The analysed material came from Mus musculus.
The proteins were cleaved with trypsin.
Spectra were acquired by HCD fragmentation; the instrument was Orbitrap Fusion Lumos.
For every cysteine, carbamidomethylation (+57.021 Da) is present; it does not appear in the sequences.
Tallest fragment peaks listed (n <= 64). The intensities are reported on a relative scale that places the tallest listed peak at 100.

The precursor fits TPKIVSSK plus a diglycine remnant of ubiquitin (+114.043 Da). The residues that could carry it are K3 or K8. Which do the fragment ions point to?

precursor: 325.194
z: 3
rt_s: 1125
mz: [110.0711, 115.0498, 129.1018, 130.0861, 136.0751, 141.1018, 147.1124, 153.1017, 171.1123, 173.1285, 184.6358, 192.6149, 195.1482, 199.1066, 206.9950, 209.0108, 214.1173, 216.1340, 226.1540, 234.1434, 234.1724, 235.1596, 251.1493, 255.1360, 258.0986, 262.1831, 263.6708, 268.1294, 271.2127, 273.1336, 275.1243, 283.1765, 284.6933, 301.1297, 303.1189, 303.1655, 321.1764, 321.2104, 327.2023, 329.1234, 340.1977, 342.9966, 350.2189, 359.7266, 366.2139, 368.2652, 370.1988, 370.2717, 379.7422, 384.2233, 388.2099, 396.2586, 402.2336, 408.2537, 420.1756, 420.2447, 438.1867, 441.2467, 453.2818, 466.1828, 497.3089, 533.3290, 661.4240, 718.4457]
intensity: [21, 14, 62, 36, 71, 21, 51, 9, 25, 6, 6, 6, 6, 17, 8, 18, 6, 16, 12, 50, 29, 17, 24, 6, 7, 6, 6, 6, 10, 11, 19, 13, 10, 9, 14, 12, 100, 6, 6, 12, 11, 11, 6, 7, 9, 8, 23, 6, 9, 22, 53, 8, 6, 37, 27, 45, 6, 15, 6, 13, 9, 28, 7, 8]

With the modification on K3 there is a fit to y1 at 147.1124, y2 at 234.1434 and y3 at 321.1764; with it on K8 there is not. K3 is the modified position, so the peptide reads TPK[+114.0429]IVSSK.

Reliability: 99%
Fragment annotation: 129.1018 -> y1-H2O, 130.0861 -> y1-NH3, 147.1124 -> y1, 171.1123 -> a2, 199.1066 -> b2, 216.1340 -> y2-H2O, 234.1434 -> y2, 303.1655 -> y3-H2O, 321.1764 -> y3, 327.2023 -> b5 2+, 402.2336 -> y4-H2O, 420.2447 -> y4, 441.2467 -> b3, 453.2818 -> internal-PK[+114.0429]I, 533.3290 -> y5